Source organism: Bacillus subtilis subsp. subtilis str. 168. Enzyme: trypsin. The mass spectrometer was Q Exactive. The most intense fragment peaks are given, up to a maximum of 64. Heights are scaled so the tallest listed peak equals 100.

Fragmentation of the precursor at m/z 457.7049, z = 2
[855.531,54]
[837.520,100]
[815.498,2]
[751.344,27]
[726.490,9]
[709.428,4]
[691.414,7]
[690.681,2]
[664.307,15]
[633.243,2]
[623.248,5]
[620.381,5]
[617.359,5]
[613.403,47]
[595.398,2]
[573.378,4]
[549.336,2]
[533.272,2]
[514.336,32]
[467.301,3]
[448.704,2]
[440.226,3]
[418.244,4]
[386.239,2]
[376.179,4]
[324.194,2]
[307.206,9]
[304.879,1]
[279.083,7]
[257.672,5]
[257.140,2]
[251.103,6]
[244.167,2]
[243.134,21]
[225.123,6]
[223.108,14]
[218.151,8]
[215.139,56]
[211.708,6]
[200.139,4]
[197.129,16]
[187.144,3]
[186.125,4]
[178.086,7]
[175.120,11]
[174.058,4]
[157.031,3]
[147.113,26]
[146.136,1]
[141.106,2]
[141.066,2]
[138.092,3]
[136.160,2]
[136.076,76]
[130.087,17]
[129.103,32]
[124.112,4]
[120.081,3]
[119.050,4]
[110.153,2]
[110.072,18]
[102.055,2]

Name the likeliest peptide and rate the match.
YSMDRDK (98%)

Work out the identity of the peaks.
129.103	y1-H2O
130.087	y1-NH3
136.076	immonium Y
147.113	y1
223.108	a2
251.103	b2
376.179	y6(2+)
418.244	y3
448.704	prec-H2O(2+)
533.272	y4
664.307	y5
751.344	y6